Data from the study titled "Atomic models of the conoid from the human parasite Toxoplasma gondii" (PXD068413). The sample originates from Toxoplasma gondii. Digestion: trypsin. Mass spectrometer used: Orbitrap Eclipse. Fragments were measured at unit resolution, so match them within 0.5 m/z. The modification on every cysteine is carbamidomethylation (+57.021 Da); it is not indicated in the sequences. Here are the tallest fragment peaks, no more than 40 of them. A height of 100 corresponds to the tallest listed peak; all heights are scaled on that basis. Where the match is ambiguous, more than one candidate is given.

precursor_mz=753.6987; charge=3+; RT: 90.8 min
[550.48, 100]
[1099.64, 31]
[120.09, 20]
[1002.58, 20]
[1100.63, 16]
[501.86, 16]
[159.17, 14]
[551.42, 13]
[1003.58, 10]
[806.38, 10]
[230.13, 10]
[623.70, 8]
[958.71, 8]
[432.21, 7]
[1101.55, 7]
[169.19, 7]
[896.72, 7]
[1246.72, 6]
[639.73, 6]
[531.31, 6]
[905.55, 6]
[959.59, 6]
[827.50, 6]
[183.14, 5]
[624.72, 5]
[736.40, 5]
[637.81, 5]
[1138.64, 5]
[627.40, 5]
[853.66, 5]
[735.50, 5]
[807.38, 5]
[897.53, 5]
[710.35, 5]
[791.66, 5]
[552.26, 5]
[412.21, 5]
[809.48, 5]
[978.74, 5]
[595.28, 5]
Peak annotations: {"120.09": "F immonium", "159.17": "a2", "169.19": "b2-H2O", "432.21": "y3", "501.86": "y8++", "531.31": "y4", "550.48": "y9++", "627.40": "b6", "806.38": "y6", "807.38": "y6 isotope", "809.48": "b8-H2O", "827.50": "b8", "1002.58": "y8", "1003.58": "y8 isotope", "1099.64": "y9", "1100.63": "y9 isotope", "1246.72": "y10"}
Candidate sequences:
* SVDPVESLSVFPPVCDVCPR [90%]
PTMs: only the fixed ones
Calculated mass: 2258.0711 Da
Precursor mass error: +1.4 ppm
Share of listed intensity explained: 68%
Bonds covered: 8 of 19
From protein: Cyclic nucleotide-binding domain-containing protein (TGME49_219070, S8EN17)
Protein positions: 426-445
Species: Toxoplasma gondii
Precursor neutral mass: 2258.074 Da
Order not shown by the fragments: S1-E6, S7-L8, S9-V10, P13-V14, C15-D16, C18-R20